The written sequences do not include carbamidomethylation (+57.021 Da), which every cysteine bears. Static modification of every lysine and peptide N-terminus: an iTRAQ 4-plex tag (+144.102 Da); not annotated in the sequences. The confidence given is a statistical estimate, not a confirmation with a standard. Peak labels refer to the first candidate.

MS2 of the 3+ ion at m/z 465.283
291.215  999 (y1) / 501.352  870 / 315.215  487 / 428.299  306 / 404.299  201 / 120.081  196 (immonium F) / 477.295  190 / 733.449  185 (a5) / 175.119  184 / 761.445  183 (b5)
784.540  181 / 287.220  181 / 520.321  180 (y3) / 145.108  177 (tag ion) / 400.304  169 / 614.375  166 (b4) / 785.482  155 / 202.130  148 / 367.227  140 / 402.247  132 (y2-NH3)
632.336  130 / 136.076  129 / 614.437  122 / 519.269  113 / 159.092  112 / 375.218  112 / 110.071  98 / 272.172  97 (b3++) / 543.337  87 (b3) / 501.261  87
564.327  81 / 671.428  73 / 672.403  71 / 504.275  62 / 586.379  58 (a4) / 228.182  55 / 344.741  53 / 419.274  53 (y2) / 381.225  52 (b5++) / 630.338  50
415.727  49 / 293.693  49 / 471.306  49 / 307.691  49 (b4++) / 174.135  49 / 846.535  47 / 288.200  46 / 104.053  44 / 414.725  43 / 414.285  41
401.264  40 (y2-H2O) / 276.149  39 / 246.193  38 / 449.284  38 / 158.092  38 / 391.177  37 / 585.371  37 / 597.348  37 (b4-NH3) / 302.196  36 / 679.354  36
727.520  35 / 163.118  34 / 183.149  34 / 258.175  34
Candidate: RLEAFLTQK (99%)
Molecular formula: C58[13C]6H108N16[15N]2O16
Calculated mass: 1392.8333 Da
Explained intensity: 33%
Stretches of unproven order: R1-E3

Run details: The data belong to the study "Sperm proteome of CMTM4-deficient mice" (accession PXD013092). The sample is from Mus musculus. Sample conditions: material: sperm; itraq mix: Cmtm4 knockout and wild type. Proteins were proteolysed with trypsin. Measurements were performed with Q Exactive as the instrument.